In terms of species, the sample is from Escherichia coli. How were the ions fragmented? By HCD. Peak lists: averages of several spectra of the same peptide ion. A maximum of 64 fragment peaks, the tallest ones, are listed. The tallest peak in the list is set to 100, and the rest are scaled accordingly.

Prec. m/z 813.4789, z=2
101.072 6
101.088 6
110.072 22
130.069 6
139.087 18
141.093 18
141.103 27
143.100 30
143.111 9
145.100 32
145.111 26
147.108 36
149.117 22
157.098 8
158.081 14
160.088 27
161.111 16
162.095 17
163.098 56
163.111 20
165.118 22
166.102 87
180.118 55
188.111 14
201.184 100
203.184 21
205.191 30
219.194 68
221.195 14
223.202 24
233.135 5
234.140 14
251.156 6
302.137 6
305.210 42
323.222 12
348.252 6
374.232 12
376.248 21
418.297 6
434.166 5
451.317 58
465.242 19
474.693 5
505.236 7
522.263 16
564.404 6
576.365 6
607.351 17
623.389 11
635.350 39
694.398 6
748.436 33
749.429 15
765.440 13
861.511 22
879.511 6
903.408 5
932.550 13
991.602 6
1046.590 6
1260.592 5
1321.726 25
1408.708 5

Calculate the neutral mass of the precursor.
Applying (m/z − 1.00728) × 2 yields 1624.943 Da.

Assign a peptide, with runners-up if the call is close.
(+304.21)-C(+57.02)GIIIANEK(+304.21) (99%)

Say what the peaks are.
  451.317 y1
  305.210 intact tag
  635.350 b3
  748.436 b4
  861.511 b5
  465.242 b1
  607.351 a3
  522.263 b2
  749.429 b4 iso1
  932.550 b6
  765.440 y4
  694.398 y3
  1046.590 b7
  991.602 y6

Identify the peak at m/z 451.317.
mz=451.317; ion=y1; description=the last residue (K), charge 1+

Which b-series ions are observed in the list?
b1, b2, b3, b4, b5, b6 and b7.